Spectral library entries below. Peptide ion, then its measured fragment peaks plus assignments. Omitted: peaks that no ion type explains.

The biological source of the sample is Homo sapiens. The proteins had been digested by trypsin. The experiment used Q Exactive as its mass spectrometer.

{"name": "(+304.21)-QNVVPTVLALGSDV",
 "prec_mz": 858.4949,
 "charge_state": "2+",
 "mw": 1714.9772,
 "msms": [[101.071, 6, "immonium Q"], [233.113, 8, "y2"], [242.150, 3, "int(ALG)"], [280.165, 20, "int(VPT-H2O)"], [298.177, 11, "int(VPT)"], [359.157, 6, "y4-H2O"], [411.261, 7, "int(PTVL)"], [433.268, 10, "b1"], [547.313, 20, "b2"], [618.383, 8, "a3"], [646.380, 48, "b3"], [717.453, 7, "a4"], [745.449, 100, "b4"], [925.542, 14, "b6-H2O"], [943.537, 11, "b6"], [1042.624, 21, "b7"]]}
Confidence: 0.99

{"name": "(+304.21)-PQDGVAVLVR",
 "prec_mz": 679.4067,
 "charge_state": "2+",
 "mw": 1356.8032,
 "msms": [[158.092, 12, "y1-NH3"], [175.119, 78, "y1"], [257.161, 14, "y2-NH3"], [274.187, 11, "y2"], [370.246, 10, "y3-NH3"], [387.271, 16, "y3"], [486.339, 12, "y4"], [557.378, 32, "y5"], [645.342, 9, "b3"], [702.366, 8, "b4"], [713.467, 100, "y7"], [810.484, 26, "y8-H2O"], [828.495, 26, "y8"], [872.474, 9, "b6"], [938.540, 19, "y9-H2O"], [939.537, 20, "y9-H2O iso1"]]}
Confidence: 0.99